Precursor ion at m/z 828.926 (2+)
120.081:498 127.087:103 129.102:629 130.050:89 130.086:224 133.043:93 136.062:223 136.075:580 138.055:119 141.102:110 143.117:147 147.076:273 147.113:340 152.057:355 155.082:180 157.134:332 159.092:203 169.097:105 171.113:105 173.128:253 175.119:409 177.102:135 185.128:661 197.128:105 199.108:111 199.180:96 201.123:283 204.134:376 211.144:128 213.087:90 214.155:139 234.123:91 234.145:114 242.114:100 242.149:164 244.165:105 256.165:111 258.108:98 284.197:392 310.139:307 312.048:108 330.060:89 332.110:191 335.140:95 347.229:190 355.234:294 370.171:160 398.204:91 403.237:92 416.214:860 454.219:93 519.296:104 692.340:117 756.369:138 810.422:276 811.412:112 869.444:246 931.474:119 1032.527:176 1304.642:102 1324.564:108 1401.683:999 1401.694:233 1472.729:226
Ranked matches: {"ALAPGSQTSDLSLPDGK": "99%"}
Mods: none
Theoretical neutral mass: 1655.8366 Da
Matched intensity: 40%
Peptide ends: one end was not made by the enzyme
Order not shown by the fragments: A1-L2, G5-Q7, S9-L13, P14-D15
Identified fragments: 129.102 -> y1-H2O; 130.086 -> y1-NH3; 147.113 -> y1; 157.134 -> a2; 185.128 -> b2; 204.134 -> y2; 242.114 -> internal PGS; 256.165 -> b3; 370.171 -> internal PGSQ; 398.204 -> y4-H2O; 416.214 -> y4; 692.340 -> y14-H2O²⁺; 931.474 -> y9; 1032.527 -> y10; 1304.642 -> y13; 1401.683 -> y14; 1472.729 -> y15

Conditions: The specimen is from Mus musculus. The digest was prepared with trypsin. Which instrument? timsTOF. Fragment m/z values are singly charged equivalents where a charge could be assigned, and as recorded otherwise.